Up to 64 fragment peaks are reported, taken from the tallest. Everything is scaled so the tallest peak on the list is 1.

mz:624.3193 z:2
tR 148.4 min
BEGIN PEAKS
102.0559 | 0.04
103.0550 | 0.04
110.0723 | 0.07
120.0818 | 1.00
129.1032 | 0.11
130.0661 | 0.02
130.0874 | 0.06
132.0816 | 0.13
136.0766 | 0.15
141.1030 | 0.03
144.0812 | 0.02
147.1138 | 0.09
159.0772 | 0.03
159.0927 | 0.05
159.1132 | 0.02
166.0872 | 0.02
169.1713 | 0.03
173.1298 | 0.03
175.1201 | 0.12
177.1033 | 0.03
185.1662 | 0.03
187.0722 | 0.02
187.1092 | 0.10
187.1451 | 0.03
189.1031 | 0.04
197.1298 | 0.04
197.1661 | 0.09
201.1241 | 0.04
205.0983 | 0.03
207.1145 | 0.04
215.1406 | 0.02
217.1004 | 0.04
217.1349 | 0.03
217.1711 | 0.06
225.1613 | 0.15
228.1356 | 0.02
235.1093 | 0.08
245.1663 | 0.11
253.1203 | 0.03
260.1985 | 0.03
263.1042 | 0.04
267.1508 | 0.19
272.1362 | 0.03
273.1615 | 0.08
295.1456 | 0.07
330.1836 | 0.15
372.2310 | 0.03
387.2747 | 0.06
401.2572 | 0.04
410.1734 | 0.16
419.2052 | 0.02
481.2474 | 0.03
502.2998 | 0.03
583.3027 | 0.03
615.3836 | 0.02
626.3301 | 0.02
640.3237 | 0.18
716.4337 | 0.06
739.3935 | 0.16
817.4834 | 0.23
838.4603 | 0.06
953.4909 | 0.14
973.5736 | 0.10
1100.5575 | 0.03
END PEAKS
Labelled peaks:
mz,ion
175.1201,y1
583.3027,y4
640.3237,y5
739.3935,y6
838.4603,y7
953.4909,y8
1100.5575,y9
295.1456,b2
410.1734,b3
272.1362,y2-NH3
419.2052,y3-NH3
267.1508,a2
177.1033,GF-CO internal
205.0983,GF internal
235.1093,FD-CO internal
263.1042,FD internal
120.0818,F immonium
Leading candidate: FFDVVGFFNR
Match probability: 0.99
Modified residues: none; Theoretical neutral mass: 1246.6135 Da; Precursor error: +8.5 ppm; Share of listed intensity explained: 46%; Cleavages seen: 7 of 9; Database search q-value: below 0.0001; Protein match: Signal peptidase complex subunit 2 (SPC2, Q59SJ1)

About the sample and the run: This sample is of Candida albicans origin. The sample: material: isolated mitochondria; extract: FASP trypsin digest. The protein sample was treated with trypsin for digestion. The instrument was LTQ Orbitrap Elite, and the fragmentation method was HCD.